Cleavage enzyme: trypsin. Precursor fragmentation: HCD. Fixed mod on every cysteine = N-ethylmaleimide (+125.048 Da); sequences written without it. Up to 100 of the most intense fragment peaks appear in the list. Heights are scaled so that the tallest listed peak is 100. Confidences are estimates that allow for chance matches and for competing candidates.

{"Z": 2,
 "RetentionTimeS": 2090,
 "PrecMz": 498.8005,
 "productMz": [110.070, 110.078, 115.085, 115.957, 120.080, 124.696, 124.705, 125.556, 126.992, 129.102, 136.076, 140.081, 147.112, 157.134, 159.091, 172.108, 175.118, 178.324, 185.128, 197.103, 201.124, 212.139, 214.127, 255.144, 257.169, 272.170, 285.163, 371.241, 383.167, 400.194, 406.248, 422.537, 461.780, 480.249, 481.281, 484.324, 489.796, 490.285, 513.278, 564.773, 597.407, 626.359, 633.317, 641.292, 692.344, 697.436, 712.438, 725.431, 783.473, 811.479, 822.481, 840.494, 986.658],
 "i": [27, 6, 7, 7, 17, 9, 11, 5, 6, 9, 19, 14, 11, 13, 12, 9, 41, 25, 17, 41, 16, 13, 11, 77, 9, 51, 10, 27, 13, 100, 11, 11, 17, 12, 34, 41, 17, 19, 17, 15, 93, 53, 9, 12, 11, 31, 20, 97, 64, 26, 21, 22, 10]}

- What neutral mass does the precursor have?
  That works out to 995.586 Da: (m/z − 1.00728) × 2.

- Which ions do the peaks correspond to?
  * 175.12 = y1 +R
* 272.17 = y2 +P
* 371.24 = y3 +V
* 484.32 = y4 +I
* 597.41 = y5 +L
* 712.44 = y6 +D
* 783.47 = y7 +A
* 214.13 = b2 +GR
* 285.16 = b3 +A
* 400.19 = b4 +D
* 513.28 = b5 +L
* 626.36 = b6 +I
* 725.43 = b7 +V
* 822.48 = b8 +P
* 255.14 = y2-17
* 461.78 = y8-17^2
* 197.10 = b2-17
* 383.17 = b4-17
* 257.17 = a3
* 697.44 = a7
* 489.80 = precursor-18^2
* 490.29 = precursor-17^2

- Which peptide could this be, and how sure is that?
  * GRADLIVPR	99%

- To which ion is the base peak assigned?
  The peak at m/z 400.194 is assigned to b4, which represents the first 4 residues (GRAD), charge 1+.